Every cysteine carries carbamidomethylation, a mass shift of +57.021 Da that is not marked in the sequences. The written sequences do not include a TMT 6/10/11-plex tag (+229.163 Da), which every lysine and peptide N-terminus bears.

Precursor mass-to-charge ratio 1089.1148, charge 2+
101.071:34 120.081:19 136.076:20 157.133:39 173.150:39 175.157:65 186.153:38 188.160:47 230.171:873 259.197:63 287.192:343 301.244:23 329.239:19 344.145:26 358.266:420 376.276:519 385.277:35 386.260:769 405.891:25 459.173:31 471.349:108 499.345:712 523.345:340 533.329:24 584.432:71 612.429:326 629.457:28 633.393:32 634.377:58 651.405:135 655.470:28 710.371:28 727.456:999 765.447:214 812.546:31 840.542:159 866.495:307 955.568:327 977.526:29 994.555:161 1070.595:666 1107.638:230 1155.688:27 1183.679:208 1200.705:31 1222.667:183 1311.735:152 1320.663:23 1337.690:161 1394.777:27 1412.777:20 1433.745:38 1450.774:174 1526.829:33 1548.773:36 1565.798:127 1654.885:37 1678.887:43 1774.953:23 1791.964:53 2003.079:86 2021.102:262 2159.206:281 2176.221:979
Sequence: GVLLDIDDLQTNQFK (prob. 99%)
PTMs: only the fixed ones | Elemental formula: C92[13C]8H163N21[15N]2O30 | Theoretical neutral mass: 2176.2145 Da | Precursor mass error: +0.2 ppm | Measured neutral mass: 2176.215 Da
Peak assignments: y1+ (376.28), y2+ (523.35), y3+ (651.41), y4+ (765.45), y5+ (866.50), y6+ (994.56), y7+ (1107.64), y8+ (1222.67), y9+ (1337.69), y10+ (1450.77), y11+ (1565.80), y12+ (1678.89), y13+ (1791.96), b1+ (287.19), b2+ (386.26), b3+ (499.35), b4+ (612.43), b5+ (727.46), b6+ (840.54), b7+ (955.57), b8+ (1070.60), b9+ (1183.68), b10+ (1311.74), b11+ (1412.78), b12+ (1526.83), b13+ (1654.89), y3-H2O+ (633.39), y3-NH3+ (634.38), y6-NH3+ (977.53), y9-NH3+ (1320.66), y10-NH3+ (1433.75), y11-NH3+ (1548.77), y13-NH3+ (1774.95), b11-H2O+ (1394.78), a1+ (259.20), a2+ (358.27), a3+ (471.35), a4+ (584.43), a6+ (812.55), a9+ (1155.69), internal DID (344.15), internal DIDD (459.17), Imm-Q (101.07), Imm-F (120.08), cleaved tag (230.17)

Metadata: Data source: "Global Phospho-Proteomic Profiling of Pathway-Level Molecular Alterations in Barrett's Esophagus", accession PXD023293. Material from Homo sapiens was analysed. The peptides result from digestion with trypsin. Spectra from Q Exactive HF-X. Fragment peaks have been charge-reduced to 1+ wherever their charge could be determined.